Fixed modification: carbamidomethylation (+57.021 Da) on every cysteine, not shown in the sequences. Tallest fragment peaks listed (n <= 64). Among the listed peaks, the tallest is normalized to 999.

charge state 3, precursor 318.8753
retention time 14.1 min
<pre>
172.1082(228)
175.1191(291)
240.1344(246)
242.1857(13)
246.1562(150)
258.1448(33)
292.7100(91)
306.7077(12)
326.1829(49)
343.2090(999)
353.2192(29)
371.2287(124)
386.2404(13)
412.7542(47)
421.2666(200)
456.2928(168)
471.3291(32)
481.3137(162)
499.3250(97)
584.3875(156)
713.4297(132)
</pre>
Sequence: IKEKLPAR
Assignment confidence: 99%
Formula: C43H79N13O11 | Theoretical neutral mass: 953.6022 Da | Share of listed intensity explained: 97% | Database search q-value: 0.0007 | Precursor neutral mass: 953.604 Da | Order taken from the database: none
Marked peaks:
<pre>
172.1082(228) "y3++"
175.1191(291) "y1"
240.1344(246) "KE-H2O internal"
242.1857(13) "b2"
246.1562(150) "y2"
258.1448(33) "KE internal"
292.7100(91) "?"
306.7077(12) "b5++"
326.1829(49) "y3-NH3"
343.2090(999) "y3"
353.2192(29) "b3-H2O"
371.2287(124) "b3"
386.2404(13) "KEK internal"
412.7542(47) "y7-NH3++"
421.2666(200) "y7++"
456.2928(168) "y4"
471.3291(32) "a4"
481.3137(162) "b4-H2O"
499.3250(97) "b4"
584.3875(156) "y5"
713.4297(132) "y6"
</pre>

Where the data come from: Enzyme: trypsin. For these measurements the instrument was Q Exactive.